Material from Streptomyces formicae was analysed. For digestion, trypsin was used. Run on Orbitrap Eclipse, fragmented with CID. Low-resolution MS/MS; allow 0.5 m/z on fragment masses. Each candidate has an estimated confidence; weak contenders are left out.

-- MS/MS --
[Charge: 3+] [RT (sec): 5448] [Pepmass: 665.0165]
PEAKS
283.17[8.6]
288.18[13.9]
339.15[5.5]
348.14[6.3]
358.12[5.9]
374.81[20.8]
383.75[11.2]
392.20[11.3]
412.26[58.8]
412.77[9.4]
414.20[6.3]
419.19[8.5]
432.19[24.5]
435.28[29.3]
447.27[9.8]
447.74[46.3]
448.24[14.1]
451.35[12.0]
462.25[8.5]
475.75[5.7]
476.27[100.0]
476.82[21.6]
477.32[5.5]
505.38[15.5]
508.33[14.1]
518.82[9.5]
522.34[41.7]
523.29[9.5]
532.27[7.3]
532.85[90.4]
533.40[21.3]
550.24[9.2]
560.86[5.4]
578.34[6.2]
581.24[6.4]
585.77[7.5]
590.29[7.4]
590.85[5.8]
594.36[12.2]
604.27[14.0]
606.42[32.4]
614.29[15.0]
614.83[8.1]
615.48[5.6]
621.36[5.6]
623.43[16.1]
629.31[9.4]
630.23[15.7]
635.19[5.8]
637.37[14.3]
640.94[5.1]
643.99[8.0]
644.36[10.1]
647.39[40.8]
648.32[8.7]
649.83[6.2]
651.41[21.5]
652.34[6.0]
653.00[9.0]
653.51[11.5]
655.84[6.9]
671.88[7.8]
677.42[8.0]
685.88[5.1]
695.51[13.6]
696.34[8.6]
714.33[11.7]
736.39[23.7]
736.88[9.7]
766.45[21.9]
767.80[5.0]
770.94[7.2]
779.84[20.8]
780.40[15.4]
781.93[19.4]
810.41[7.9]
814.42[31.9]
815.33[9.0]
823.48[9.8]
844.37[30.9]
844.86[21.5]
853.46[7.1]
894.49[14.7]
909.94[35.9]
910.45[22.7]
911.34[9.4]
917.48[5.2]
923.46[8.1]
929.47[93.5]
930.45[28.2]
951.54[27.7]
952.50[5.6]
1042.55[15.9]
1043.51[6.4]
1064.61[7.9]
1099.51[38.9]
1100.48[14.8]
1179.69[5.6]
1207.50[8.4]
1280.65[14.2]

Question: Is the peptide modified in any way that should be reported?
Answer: Yes; a TMTpro tag on the N-terminus.

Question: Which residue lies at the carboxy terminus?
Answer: Arginine, written R.

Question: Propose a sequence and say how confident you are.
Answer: (tmtpro)-AAFTAGAGIDYESFLR (99%)

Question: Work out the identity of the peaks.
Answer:
288.18	y2
412.26	b6(2+)
435.28	y3
447.27	b2
447.74	b7(2+)
476.27	b8(2+)
522.34	y4
523.29	y4 isotope
532.85	b9(2+)
550.24	y9(2+)
585.77	y10(2+)
590.29	b10(2+)
594.36	b3
614.29	y11(2+)
640.94	y12-H2O(2+)
649.83	y12(2+)
651.41	y5
652.34	y5 isotope
671.88	b11(2+)
677.42	b4-H2O
695.51	b4
736.39	b12(2+)
766.45	b5
770.94	b13-H2O(2+)
779.84	b13(2+)
814.42	y6
815.33	y6 isotope
823.48	b6
844.37	b14-H2O(2+)
853.46	b14(2+)
894.49	b7
909.94	b15(2+)
929.47	y7
930.45	y7 isotope
951.54	b8
952.50	b8 isotope
1042.55	y8
1043.51	y8 isotope
1064.61	b9
1099.51	y9
1100.48	y9 isotope
1179.69	b10
1280.65	y12-H2O

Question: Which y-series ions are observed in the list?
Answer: y2, y3, y4, y5, y6, y7, y8, y9, y10, y11 and y12.

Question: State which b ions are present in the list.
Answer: b2, b3, b4, b5, b6, b7, b8, b9, b10, b11, b12, b13, b14 and b15.